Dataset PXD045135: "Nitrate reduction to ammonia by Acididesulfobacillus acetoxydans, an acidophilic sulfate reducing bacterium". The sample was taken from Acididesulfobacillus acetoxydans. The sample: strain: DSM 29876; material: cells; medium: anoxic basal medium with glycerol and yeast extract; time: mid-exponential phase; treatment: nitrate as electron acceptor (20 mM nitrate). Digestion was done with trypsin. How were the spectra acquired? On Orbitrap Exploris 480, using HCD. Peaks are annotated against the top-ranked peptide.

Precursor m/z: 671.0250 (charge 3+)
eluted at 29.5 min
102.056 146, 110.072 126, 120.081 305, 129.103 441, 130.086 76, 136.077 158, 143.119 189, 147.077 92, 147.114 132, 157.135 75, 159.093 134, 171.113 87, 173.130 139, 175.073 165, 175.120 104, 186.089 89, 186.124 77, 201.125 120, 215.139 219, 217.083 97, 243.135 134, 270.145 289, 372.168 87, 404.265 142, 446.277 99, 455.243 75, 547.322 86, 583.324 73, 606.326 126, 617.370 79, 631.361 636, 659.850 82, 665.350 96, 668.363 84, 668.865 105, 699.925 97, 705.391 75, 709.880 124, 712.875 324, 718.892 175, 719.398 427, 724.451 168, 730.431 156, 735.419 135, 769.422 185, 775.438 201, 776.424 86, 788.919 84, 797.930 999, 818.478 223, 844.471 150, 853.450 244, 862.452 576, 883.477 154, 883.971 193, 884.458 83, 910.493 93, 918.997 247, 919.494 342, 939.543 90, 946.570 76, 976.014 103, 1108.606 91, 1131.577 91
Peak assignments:
102.056 → Imm-E
120.081 → Imm-F
147.077 → a2
173.130 → int(SL-CO)
175.073 → b2
175.120 → y1
201.125 → int(SL)
215.139 → int(LE-CO)
217.083 → int(SE)
243.135 → int(LE)
270.145 → b3-H2O
404.265 → y3
547.322 → y9++
606.326 → y5
665.350 → prec-NH3+++
712.875 → y12++
719.398 → y6
769.422 → y13++
788.919 → y14-H2O++
797.930 → y14++
818.478 → y7
853.450 → y15-H2O++
862.452 → y15++
910.493 → y16-NH3++
918.997 → y16++
919.494 → y16++ iso1
946.570 → y8
Ranking:
- SSLEGLSEDFKVLSDKTR (confident, 99%)
Molecular formula: C86H143N23O32
Explained intensity: 55%
Cleavages seen: 12 of 17
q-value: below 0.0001
Stretches of unproven order: S7-D9, S14-D15, K16-T17
Probably co-isolated: GIFHKDKLPNGQTLTDANVGQWIK, charge 4, m/z 670.86; its peaks: y1 147.114, b2 171.113, y3 446.277, b4 455.243, y5 631.361, y6 730.431, y7 844.471, b8 939.543